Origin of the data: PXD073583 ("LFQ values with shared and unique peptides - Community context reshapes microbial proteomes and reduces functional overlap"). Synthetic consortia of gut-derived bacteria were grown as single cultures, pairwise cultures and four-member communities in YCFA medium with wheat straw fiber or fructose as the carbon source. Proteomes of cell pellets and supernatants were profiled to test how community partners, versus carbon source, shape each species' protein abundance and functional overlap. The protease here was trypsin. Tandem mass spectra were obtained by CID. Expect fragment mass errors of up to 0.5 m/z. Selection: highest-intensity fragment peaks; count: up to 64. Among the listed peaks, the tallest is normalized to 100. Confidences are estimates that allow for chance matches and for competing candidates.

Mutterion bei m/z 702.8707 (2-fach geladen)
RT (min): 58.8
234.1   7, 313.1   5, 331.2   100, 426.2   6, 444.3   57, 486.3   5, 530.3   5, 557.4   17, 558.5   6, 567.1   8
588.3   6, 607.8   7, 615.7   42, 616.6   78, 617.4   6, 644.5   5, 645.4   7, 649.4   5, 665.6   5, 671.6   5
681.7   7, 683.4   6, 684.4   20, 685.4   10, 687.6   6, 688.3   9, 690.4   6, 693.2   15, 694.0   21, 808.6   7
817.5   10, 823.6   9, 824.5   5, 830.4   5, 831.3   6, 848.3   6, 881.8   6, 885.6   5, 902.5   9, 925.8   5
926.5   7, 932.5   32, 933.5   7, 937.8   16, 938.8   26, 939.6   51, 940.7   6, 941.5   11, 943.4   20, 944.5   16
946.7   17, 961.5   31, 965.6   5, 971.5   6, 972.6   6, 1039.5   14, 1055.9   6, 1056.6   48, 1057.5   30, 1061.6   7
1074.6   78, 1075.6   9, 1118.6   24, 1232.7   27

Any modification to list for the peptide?
No.

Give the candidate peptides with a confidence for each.
TANGEDIFLLPSK
Est. probability: 99%

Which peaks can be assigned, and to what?
y3 331.2, b10 1074.6, y4 444.3, b10-18 1056.6, y8 932.5, b9 961.5, y11 1232.7, y10 1118.6, parent-18^2 694.0, b9-18 943.4, y5 557.4, y7 817.5, b10 M+1 1075.6, y9 1061.6, y2 234.1, b8 848.3, b7-18 683.4, b6 588.3, y5 M+1 558.5, y4-18 426.2, b8-17 831.3, y3-18 313.1, b8-18 830.4

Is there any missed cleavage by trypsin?
It has none.

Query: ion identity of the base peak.
The ion observed at m/z 331.2 is y3. It represents the last 3 residues (PSK), charge 1+.

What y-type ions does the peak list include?
y2, y3, y4, y5, y7, y8, y9, y10 and y11.

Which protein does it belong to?
Helicase HerA-like C-terminal domain-containing protein (SAMN02745229_01983, A0A1M5Z3N8, Butyrivibrio fibrisolvens), residues 12 to 24.